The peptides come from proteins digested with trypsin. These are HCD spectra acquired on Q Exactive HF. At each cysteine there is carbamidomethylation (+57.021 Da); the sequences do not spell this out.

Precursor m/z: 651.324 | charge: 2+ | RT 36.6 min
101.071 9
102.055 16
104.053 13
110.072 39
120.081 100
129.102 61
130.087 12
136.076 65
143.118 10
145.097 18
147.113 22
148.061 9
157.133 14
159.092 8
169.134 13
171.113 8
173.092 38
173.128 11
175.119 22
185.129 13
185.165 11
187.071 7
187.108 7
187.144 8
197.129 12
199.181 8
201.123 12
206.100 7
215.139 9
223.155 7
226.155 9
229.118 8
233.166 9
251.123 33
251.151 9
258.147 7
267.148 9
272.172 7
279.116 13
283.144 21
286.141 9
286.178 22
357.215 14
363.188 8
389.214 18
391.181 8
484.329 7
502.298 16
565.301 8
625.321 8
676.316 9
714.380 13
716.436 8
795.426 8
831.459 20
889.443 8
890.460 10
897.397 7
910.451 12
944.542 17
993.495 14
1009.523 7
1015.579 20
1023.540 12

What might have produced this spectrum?
MFLDGIYVSEK, 0.99

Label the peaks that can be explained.
y1 (147.113) | y3 (363.188) | y5 (625.321) | y7 (795.426) | y8 (910.451) | y9 (1023.540) | b2 (279.116) | y1-H2O (129.102) | y1-NH3 (130.087) | y2-H2O (258.147) | y7-H2O^2 (389.214) | a2 (251.123) | int LDG (286.141) | Imm-E (102.055) | Imm-M (104.053) | Imm-F (120.081) | Imm-Y (136.076)